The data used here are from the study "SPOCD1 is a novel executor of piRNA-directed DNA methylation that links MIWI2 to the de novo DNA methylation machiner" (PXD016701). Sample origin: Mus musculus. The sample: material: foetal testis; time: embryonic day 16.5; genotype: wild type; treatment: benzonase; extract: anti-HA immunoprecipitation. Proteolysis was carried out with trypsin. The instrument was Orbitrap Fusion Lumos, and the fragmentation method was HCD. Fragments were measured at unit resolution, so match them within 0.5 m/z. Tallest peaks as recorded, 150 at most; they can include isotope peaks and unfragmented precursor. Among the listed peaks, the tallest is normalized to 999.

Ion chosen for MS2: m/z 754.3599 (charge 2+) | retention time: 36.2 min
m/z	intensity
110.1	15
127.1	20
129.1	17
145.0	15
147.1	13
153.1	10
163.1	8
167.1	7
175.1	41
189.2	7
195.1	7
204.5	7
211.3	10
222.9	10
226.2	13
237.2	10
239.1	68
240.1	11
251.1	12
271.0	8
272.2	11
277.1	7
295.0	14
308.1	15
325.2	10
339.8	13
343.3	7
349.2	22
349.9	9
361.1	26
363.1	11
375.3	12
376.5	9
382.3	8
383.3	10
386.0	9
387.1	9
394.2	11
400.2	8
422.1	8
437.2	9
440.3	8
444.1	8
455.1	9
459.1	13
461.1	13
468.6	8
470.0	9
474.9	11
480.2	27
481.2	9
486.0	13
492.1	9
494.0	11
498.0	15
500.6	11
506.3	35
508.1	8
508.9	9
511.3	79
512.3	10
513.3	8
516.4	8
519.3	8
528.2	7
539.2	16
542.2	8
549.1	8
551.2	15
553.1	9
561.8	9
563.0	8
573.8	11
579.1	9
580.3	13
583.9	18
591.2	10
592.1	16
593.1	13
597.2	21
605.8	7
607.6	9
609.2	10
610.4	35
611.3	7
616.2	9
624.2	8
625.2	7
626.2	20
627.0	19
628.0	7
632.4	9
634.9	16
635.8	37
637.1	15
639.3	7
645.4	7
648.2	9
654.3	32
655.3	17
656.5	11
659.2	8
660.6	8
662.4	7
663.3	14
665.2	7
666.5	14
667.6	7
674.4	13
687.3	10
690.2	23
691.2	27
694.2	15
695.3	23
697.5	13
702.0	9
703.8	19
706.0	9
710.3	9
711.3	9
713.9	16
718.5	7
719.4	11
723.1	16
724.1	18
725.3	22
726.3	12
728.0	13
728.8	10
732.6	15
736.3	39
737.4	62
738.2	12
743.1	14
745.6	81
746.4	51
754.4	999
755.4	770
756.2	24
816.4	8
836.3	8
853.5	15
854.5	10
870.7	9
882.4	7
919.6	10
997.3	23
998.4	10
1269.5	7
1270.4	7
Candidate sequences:
1. THTDSIKDNSSFR - high
Modified residues: none; Molecular formula: C62H98N20O24; Error: -0.7 ppm; Protein: Eukaryotic translation initiation factor 4E type 2 (Eif4e2, Q9D334); Residues: 216-228; Organism: Mus musculus
Ion assignments:
H immonium: 110.1
y1: 175.1
a2: 211.3
b2: 239.1
b4-H2O: 437.2
b4: 455.1
b5: 542.2
y5: 610.4
y5 M+1: 611.3
y6: 725.3
y6 M+1: 726.3
precursor-H2O 2+: 745.6
y7: 853.5
y7 M+1: 854.5